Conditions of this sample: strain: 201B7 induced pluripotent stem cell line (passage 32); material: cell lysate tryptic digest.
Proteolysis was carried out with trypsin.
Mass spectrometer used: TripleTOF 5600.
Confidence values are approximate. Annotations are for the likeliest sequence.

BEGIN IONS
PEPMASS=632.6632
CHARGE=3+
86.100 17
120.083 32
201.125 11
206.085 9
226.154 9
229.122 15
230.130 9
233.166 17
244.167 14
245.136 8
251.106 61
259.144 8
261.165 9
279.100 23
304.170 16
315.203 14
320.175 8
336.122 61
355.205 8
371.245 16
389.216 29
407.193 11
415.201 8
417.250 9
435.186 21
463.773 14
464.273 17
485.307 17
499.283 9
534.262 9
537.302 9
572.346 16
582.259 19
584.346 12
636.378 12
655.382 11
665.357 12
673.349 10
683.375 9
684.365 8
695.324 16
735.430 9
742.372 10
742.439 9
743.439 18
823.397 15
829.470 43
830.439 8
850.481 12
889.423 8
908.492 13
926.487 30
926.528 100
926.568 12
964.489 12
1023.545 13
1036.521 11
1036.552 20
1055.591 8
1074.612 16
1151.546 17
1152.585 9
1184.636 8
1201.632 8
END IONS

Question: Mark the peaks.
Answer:
120.083 immonium F
201.125 internal LS
226.154 y2-H2O
244.167 y2
251.106 a2
279.100 b2
315.203 y3
336.122 b3
389.216 internal FIQ
407.193 a4
417.250 internal GVFI
435.186 b4
463.773 y10++
485.307 y5
537.302 y11++
572.346 y6
582.259 b5
742.439 y8
823.397 b7
829.470 y9
926.528 y10
1055.591 y11-H2O
1184.636 y12-NH3

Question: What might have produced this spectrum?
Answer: DYGVFIQFPSGLSGLAPK (prob. 0.99)

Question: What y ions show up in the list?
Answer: y2, y3, y5, y6, y8, y9, y10 and y11.

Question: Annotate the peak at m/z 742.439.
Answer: Peak m/z 742.439 -> y8: the last 8 residues (GLSGLAPK), charge 1+.

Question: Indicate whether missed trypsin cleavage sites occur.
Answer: None present.